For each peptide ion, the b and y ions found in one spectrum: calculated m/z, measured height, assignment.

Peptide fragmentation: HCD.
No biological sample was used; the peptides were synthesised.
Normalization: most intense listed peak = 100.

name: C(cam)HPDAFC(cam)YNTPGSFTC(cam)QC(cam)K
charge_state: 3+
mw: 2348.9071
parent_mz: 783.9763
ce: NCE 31
mz_values: [147.11, 298.10, 307.14, 444.66, 542.73, 581.21, 595.23, 633.74, 696.28, 728.28, 843.35, 888.31, 930.38, 987.40, 1051.38, 1084.46, 1165.42, 1266.47]
intensity_values: [18, 64, 11, 8, 63, 7, 20, 9, 21, 33, 19, 43, 18, 23, 8, 100, 7, 7]
label: ["y1+", "b2+", "y2+", "b7++", "y9++", "b5+", "y4+", "b10++", "y5+", "b6+", "y6+", "b7+", "y7+", "y8+", "b8+", "y9+", "b9+", "b10+"]

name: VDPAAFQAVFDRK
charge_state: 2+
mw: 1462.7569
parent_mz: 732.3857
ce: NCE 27
mz_values: [147.11, 215.10, 303.21, 312.16, 383.19, 418.24, 454.23, 505.77, 541.29, 565.31, 601.30, 625.34, 664.38, 682.85, 729.36, 735.41, 800.39, 863.47, 1010.54, 1081.58, 1152.62, 1161.56, 1249.67]
intensity_values: [1, 2, 5, 2, 3, 1, 6, 1, 2, 4, 4, 100, 4, 8, 2, 7, 2, 8, 10, 6, 2, 1, 4]
label: ["y1+", "b2+", "y2+", "b3+", "b4+", "y3+", "b5+", "y8++", "y9++", "y4+", "b6+", "y11++", "y5+", "y12++", "b7+", "y6+", "b8+", "y7+", "y8+", "y9+", "y10+", "b11+", "y11+"]

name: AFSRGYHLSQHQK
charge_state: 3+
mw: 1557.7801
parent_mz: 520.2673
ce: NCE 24
mz_values: [147.11, 275.17, 370.71, 410.20, 439.24, 466.74, 510.26, 574.29, 627.32, 627.33, 642.82, 670.84, 682.33, 706.84, 740.40, 819.39]
intensity_values: [18, 15, 24, 82, 14, 32, 18, 9, 100, 100, 39, 18, 16, 44, 23, 23]
label: ["y1+", "y2+", "y6++", "b7++", "y7++", "b8++", "b9++", "b10++", "y5+", "y10++", "b11++", "y11++", "b6+", "b12++", "y6+", "b7+"]

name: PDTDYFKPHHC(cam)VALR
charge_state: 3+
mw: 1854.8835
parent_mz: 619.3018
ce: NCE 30
mz_values: [175.12, 213.09, 314.13, 359.24, 378.20, 429.16, 446.73, 458.31, 495.26, 559.31, 618.34, 632.84, 714.37, 755.40, 771.89, 822.41, 879.92, 892.46, 989.51]
intensity_values: [21, 52, 14, 5, 33, 24, 22, 9, 50, 21, 29, 28, 57, 39, 30, 80, 100, 17, 93]
label: ["y1+", "b2+", "b3+", "y3+", "y6++", "b4+", "y7++", "y4+", "y8++", "y9++", "y5+", "y10++", "y11++", "y6+", "y12++", "y13++", "y14++", "y7+", "y8+"]

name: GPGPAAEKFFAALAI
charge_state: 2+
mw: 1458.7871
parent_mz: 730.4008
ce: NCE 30
mz_values: [132.10, 155.08, 203.14, 212.10, 316.22, 380.19, 451.23, 537.27, 572.79, 580.27, 629.33, 664.85, 708.37, 855.44, 1002.50, 1073.54, 1144.58, 1257.66]
intensity_values: [41, 16, 100, 18, 21, 32, 38, 33, 91, 29, 36, 20, 15, 16, 21, 36, 100, 56]
label: ["y1+", "b2+", "y2+", "b3+", "y3+", "b5+", "b6+", "b11++", "b12++", "b7+", "b13++", "b14++", "b8+", "b9+", "b10+", "b11+", "b12+", "b13+"]

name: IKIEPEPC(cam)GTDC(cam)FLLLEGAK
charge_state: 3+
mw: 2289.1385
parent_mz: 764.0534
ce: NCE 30
mz_values: [147.11, 242.19, 275.17, 372.24, 404.21, 484.31, 517.30, 630.38, 710.41, 742.35, 743.47, 790.88, 903.92, 1024.51, 1050.57, 1165.59, 1266.64, 1323.66, 1483.69, 1580.74]
intensity_values: [20, 5, 30, 7, 28, 38, 42, 54, 24, 10, 51, 100, 11, 17, 28, 28, 9, 24, 7, 7]
label: ["y1+", "b2+", "y3+", "y7++", "y4+", "b4+", "y5+", "y6+", "b6+", "y13++", "y7+", "y14++", "y16++", "b9+", "y9+", "y10+", "y11+", "y12+", "y13+", "y14+"]

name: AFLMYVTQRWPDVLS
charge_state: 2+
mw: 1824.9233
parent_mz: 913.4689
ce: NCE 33
mz_values: [219.11, 219.13, 332.20, 463.24, 530.28, 555.79, 626.30, 716.36, 725.37, 872.46, 1000.52, 1101.57, 1110.58, 1200.64, 1296.66, 1363.70, 1494.74, 1508.74, 1607.80, 1607.83]
intensity_values: [92, 11, 100, 18, 17, 6, 9, 10, 6, 22, 14, 58, 46, 51, 23, 51, 21, 15, 12, 12]
label: ["b2+", "y2+", "b3+", "b4+", "y5+", "b9++", "b5+", "y6+", "b6+", "y7+", "y8+", "y9+", "b9+", "y10+", "b10+", "y11+", "y12+", "b12+", "b13+", "y13+"]

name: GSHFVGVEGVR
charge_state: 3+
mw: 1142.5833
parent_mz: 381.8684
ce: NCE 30
mz_values: [175.12, 274.19, 282.12, 331.21, 429.19, 460.25, 500.27, 528.26, 585.28, 616.34, 684.35]
intensity_values: [39, 8, 29, 81, 17, 100, 8, 9, 47, 9, 9]
label: ["y1+", "y2+", "b3+", "y3+", "b4+", "y4+", "y9++", "b5+", "b6+", "y6+", "b7+"]